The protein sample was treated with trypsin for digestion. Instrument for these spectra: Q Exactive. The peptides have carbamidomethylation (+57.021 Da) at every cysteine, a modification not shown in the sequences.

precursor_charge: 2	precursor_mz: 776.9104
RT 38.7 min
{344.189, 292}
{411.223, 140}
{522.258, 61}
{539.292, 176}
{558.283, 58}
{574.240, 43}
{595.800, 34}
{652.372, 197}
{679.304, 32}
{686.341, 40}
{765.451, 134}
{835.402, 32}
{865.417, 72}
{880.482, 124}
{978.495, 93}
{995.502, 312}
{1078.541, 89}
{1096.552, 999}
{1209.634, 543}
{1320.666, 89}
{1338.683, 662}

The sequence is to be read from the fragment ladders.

Precursor m/z = 776.9104, charge = 2+, neutral mass = 1551.806 Da.

y series read C-terminus first; origin at water plus a proton (19.018):
y(n) 411.223: +392.205 = an unassigned stretch
y(n) 539.292: +128.069 = Q
y(n) 652.372: +113.080 = L/I
y(n) 765.451: +113.079 = L/I
y(n) 880.482: +115.031 = D
y(n) 995.502: +115.020 = D
y(n) 1096.552: +101.050 = T
y(n) 1209.634: +113.082 = L/I
y(n) 1338.683: +129.049 = E
Between the last y ion and the whole peptide (MH+): 214.13 = a gap, perhaps L/I + T

From these steps alone: {214.13}ELTDDLLQ{392.205}. Leu and Ile weigh the same, so both are written L.

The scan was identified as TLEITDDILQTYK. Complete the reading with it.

TL accounts for the 214.13 gap (calc. 214.132).
TYK accounts for the 392.205 gap (calc. 392.206).
The peptide's calculated mass is 1551.803 Da.

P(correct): 98%
Fragment matches:
1096.552,y9
1338.683,y11
1209.634,y10
995.502,y8
652.372,y5
539.292,y4
411.223,y3
765.451,y6
880.482,y7
978.495,y8-NH3
1078.541,y9-H2O
1320.666,y11-H2O
522.258,y4-NH3